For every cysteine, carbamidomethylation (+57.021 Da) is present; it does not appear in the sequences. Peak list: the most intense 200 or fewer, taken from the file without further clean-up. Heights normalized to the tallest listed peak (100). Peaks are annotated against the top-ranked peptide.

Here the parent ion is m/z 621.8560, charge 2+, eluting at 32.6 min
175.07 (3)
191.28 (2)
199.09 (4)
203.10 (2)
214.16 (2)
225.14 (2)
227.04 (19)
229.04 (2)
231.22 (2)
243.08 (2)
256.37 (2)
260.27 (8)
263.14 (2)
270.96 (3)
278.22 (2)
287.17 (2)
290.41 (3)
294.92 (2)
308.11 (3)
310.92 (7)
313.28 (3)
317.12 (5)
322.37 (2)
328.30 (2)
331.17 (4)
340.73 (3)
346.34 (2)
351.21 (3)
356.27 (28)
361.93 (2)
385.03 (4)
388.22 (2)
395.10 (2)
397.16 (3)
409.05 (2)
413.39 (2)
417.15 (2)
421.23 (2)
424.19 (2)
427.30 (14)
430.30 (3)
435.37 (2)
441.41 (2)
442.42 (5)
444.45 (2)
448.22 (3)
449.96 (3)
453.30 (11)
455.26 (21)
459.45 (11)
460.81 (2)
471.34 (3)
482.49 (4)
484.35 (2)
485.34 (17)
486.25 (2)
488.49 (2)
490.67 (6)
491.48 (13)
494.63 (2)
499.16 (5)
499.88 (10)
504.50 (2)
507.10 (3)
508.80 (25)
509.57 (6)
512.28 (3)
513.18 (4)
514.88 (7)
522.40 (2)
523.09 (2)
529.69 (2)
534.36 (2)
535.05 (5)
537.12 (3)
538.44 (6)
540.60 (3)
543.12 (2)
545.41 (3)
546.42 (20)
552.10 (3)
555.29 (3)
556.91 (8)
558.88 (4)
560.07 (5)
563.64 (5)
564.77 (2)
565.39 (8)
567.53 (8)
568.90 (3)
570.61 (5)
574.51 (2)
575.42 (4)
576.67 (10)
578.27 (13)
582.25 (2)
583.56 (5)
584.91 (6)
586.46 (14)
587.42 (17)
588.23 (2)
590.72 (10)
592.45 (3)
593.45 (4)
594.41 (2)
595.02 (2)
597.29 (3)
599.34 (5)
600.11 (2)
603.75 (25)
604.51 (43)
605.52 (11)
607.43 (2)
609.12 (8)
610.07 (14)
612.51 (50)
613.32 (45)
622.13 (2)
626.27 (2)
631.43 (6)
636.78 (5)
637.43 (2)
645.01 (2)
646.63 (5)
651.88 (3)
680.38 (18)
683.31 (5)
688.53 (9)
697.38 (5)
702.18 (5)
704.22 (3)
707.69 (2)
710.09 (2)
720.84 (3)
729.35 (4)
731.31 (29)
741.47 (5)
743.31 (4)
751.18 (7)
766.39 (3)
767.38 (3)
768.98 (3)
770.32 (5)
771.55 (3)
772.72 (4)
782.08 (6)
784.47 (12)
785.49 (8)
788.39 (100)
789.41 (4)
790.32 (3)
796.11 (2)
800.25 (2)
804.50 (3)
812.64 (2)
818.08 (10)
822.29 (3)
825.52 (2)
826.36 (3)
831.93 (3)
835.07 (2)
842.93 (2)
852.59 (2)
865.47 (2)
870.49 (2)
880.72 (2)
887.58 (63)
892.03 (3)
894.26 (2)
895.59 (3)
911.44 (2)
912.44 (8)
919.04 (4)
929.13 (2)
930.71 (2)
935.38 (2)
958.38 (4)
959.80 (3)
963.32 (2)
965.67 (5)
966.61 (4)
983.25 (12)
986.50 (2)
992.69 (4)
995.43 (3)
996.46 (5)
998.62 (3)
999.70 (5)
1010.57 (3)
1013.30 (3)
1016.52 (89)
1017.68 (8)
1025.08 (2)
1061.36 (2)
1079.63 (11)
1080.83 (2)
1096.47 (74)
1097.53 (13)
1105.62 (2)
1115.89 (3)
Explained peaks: 260.27 y2, 331.17 y3, 459.45 y4, 546.42 y5, 731.31 y7, 788.39 y8, 887.58 y9, 1016.52 y10, 508.80 y10²⁺, 565.39 y11²⁺, 227.04 b2, 356.27 b3, 455.26 b4, 512.28 b5, 697.38 b7, 784.47 b8, 912.44 b9, 983.25 b10, 1096.47 b11, 499.88 y10-H2O²⁺, 680.38 b7-NH3, 766.39 b8-H2O, 767.38 b8-NH3, 1079.63 b11-NH3, 427.30 a4, 612.51 p-H2O²⁺, 789.41 y8 iso1, 1017.68 y10 iso1, 1097.53 b11 iso1
Leading candidate: LIEVGNASQALK
Confidence in the match: 99%
Other contenders: none close
Elemental formula: C54H95N15O18; Error: -0.4 ppm; Explained intensity: 47%; Bond coverage: 10 of 11; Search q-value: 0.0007

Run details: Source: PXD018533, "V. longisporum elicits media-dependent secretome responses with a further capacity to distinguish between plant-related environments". Sampled organism(s): Verticillium longisporum. Conditions of this sample: strain: Vl43; material: culture supernatant (exoproteome); medium: simulated xylem medium; time: 4 days in test medium after 4 days pre-culture. Enzyme: trypsin. Run on LTQ Orbitrap Velos, fragmented with CID. Fragment m/z values are accurate only to about 0.5.